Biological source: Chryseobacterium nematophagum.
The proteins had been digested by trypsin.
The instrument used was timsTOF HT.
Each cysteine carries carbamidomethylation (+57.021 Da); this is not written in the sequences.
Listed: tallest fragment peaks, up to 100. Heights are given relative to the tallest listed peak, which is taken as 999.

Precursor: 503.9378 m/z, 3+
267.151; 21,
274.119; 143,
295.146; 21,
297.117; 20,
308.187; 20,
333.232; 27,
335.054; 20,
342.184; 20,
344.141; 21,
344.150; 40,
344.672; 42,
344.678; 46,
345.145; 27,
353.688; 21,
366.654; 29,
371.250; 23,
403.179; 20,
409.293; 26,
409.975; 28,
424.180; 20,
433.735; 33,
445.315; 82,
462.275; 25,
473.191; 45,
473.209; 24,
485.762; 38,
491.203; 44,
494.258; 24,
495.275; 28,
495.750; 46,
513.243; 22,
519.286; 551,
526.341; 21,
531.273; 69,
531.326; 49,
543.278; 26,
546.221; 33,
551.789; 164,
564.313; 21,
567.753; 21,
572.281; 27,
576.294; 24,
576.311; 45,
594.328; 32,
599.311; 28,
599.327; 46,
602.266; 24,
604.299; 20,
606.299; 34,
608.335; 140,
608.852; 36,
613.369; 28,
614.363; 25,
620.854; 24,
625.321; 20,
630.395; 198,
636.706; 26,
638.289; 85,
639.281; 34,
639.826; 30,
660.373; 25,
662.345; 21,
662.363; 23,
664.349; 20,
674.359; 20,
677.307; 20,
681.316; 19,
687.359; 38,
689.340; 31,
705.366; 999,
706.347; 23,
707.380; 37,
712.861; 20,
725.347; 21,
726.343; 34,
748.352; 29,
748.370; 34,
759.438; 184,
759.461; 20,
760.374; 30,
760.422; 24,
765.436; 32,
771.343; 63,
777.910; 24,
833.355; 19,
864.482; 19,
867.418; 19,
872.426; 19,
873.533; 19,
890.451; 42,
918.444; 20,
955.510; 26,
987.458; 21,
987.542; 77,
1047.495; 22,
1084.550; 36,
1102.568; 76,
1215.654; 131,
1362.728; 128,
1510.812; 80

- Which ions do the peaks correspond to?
  267.151 -> a2, 295.146 -> b2, 445.315 -> y4, 473.191 -> internal DDLE, 485.762 -> y9-NH3++, 543.278 -> y10-NH3++, 551.789 -> y10++, 599.327 -> y11-H2O++, 608.335 -> y11++, 613.369 -> y6-NH3, 630.395 -> y6, 638.289 -> b5, 759.438 -> y7, 987.542 -> y9, 1047.495 -> b9-H2O, 1084.550 -> y10-H2O, 1102.568 -> y10, 1215.654 -> y11, 1362.728 -> y12

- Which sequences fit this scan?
  FFLDDLENALGKK (0.99)